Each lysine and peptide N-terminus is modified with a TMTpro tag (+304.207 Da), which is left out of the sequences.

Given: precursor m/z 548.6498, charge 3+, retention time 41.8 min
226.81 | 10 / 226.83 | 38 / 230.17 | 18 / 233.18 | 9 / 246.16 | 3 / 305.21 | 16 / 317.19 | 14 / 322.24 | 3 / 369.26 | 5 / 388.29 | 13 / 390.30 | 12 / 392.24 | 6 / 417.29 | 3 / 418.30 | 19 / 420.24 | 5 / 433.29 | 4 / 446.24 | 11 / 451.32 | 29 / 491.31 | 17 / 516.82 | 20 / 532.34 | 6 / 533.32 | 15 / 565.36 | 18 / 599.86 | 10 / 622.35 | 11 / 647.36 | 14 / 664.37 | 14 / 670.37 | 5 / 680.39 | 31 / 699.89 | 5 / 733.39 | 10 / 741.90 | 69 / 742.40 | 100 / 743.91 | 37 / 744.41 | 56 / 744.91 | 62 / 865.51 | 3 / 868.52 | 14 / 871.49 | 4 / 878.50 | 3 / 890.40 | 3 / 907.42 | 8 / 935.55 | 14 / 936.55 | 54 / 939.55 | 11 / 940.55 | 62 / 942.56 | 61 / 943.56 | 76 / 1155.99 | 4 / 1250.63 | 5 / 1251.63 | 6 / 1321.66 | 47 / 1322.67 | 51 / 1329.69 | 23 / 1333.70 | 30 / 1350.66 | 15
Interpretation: KQGFEEAAR (0.90)
Formula: C60[13C]14H120N16[15N]4O21; Monoisotopic mass: 1642.9288 Da; Mass error: -0.7 ppm; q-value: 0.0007; Protein: Uncharacterized protein (Bd2030, Q6MLI0); Position in protein: 77-85; Observed mass: 1642.928 Da
Interpreted peaks:
| m/z | ion |
|---|---|
| 246.16 | y2 +AR |
| 317.19 | y3 +A |
| 446.24 | y4 +E |
| 907.42 | y8 |
| 369.26 | b1 2+ +K |
| 433.29 | b2 2+ +Q |
| 599.86 | b5 2+ +GFE |
| 664.37 | b6 2+ +E |
| 699.89 | b7 2+ +A |
| 890.40 | y8-NH3 |
| 305.21 | cleaved tag |

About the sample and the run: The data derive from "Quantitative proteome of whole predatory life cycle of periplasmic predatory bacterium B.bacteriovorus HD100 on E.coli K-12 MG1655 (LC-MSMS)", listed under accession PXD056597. The sample was taken from Bdellovibrio bacteriovorus HD100. Sample conditions: strain: HD100 and K-12 MG1655; material: cell pellet; genotype: wild type; medium: Ca/HEPES buffer. The peptides result from digestion with trypsin. Spectra were acquired on Orbitrap Fusion Lumos.